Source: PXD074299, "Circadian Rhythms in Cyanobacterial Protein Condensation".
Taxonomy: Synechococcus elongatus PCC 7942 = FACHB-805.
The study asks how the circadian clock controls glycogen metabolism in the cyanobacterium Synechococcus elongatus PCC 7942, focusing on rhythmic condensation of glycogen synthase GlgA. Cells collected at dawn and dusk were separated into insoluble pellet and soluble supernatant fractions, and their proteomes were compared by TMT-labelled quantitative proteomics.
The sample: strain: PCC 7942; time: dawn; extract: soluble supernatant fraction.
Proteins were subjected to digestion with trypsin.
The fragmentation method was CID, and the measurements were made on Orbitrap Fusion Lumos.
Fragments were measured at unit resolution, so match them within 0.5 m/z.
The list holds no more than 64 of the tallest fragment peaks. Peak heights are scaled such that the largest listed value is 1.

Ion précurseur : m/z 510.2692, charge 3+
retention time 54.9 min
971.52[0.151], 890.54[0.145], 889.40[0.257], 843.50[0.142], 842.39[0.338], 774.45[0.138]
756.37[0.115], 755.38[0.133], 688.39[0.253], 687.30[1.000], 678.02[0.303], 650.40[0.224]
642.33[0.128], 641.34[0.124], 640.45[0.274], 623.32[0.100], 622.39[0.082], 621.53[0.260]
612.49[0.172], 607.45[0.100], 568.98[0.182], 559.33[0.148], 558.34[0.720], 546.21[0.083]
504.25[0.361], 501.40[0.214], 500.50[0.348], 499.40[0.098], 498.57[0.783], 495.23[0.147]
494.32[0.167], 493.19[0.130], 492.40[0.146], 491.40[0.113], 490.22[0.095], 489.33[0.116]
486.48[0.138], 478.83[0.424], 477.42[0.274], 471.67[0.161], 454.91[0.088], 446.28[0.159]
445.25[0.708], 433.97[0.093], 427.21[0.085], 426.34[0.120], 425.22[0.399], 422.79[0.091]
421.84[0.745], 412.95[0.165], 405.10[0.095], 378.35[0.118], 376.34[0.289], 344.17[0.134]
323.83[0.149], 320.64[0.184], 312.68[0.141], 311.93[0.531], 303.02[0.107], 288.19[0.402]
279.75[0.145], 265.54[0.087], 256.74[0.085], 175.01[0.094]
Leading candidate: (tmt)-NTLESDQSHLR
Probability correct: 99%
Calculated mass: 1527.7844 Da
Error: +0.9 ppm
Matched intensity: 57%
Bond coverage: 9 of 10
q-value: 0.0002
Residues whose order the peaks leave open: T2-L3
What each peak is:
y1 175.01
y2 288.19
y3 425.22
y4++ 256.74
y5 640.45
y5++ 320.64
y6 755.38
y6++ 378.35
y7 842.39
y7++ 421.84
y8 971.52
y8++ 486.48
b1 344.17
b3 558.34
b4 687.30
b5 774.45
b6 889.40
b9++ 621.53
b10++ 678.02
y5-NH3 623.32
b7-H2O++ 500.50
b2 or b6++ 445.25
precursor-H2O+++ 504.25
y3 M+1 426.34
b3 M+1 559.33
y5 M+1 641.34
b4 M+1 688.39
y7 M+1 843.50
b6 M+1 890.54